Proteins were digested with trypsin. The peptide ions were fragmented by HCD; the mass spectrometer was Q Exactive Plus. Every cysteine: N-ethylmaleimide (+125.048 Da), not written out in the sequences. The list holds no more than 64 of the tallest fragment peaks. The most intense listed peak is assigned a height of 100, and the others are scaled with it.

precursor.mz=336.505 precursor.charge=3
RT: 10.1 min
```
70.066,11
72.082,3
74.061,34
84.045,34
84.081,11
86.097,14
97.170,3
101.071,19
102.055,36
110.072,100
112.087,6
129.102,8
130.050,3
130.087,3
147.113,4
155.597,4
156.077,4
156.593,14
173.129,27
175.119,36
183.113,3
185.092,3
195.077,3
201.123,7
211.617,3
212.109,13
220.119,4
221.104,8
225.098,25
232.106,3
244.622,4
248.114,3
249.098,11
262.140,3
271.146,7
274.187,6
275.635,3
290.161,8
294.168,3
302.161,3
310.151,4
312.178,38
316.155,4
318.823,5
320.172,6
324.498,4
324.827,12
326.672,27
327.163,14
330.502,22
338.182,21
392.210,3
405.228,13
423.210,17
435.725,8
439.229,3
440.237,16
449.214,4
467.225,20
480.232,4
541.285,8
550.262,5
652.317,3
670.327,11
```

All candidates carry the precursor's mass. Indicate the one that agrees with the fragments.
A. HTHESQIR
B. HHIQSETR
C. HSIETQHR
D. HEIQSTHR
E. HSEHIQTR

Choose C, HSIETQHR. The b and y ion matches total 2 for A, 2 for B, 12 for C, 4 for D and 4 for E.

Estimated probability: 99%
Peak assignments: 175.119: y1, 312.178: y2, 156.593: y2^2, 440.237: y3, 541.285: y4, 271.146: y4^2, 670.327: y5, 392.210: y6^2, 435.725: y7^2, 225.098: b2, 338.182: b3, 467.225: b4, 294.168: y2-H2O, 423.210: y3-NH3, 212.109: y3-NH3^2, 262.140: y4-H2O^2, 652.317: y5-H2O, 320.172: b3-H2O, 449.214: b4-H2O, 550.262: b5-H2O, 275.635: b5-H2O^2, 439.229: a4, 330.502: precursor-H2O^3, 173.129: internal SI-CO, 183.113: internal SI-H2O, 201.123: internal SI, 74.061: imm T, 84.045: imm E-H2O, 86.097: imm L/I, 101.071: imm Q, 102.055: imm E, 110.072: imm H, 112.087: imm R-NH3